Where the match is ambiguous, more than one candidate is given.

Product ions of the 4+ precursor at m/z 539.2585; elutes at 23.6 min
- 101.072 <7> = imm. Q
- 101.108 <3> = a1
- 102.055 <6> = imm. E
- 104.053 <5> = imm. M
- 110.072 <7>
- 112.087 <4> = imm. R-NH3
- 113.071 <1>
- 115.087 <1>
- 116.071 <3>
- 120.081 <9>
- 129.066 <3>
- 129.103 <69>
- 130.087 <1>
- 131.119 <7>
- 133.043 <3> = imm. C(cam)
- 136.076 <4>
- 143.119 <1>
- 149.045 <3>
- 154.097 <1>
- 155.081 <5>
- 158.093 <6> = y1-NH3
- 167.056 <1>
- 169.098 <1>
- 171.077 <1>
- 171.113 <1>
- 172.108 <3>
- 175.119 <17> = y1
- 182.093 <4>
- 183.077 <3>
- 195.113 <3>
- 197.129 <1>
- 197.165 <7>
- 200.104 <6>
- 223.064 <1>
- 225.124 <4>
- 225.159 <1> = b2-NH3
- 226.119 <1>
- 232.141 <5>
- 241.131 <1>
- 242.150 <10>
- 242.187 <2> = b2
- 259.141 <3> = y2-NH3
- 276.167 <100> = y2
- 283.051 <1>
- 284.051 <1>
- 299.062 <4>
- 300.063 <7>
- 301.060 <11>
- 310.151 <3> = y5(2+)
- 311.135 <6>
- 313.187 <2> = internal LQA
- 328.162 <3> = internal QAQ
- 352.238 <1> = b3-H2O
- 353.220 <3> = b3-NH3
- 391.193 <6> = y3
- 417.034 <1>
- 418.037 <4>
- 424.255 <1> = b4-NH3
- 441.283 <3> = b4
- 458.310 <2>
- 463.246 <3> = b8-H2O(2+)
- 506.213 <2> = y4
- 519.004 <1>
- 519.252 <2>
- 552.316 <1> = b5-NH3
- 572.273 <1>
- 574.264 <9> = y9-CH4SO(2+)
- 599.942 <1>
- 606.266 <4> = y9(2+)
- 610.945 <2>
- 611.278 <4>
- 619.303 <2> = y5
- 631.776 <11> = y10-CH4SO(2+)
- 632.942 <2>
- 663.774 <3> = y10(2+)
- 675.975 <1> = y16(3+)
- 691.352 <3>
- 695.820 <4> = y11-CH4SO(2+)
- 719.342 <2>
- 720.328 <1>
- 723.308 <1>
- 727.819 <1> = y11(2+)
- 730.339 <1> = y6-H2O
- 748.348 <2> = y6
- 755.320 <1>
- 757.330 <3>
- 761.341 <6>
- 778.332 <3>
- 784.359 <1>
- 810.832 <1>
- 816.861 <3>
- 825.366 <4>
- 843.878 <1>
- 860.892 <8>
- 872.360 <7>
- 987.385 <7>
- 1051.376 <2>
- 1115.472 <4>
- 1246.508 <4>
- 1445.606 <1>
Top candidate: KLQAQMKDC(cam)M(ox)RELDDTR
Probability correct: 99%
Other candidates: none in contention
Modified residues: carbamidomethylation on C9 and oxidation on M10 | Mass error: +1.0 ppm | Backbone bonds with an ion: 12 of 16 | Organism: Homo sapiens | Precursor neutral mass: 2153.005 Da | Order not shown by the fragments: Q3-A4, Q5-M6, C9-R11

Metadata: The analysed material came from Homo sapiens. Recorded for this sample: material: peripheral blood mononuclear cells; treatment: inflammatory stimulation; extract: cytoplasmic protein fraction; method: Q Exactive, shotgun LC-MS/MS. The proteins underwent trypsin digestion. Precursors were fragmented using HCD.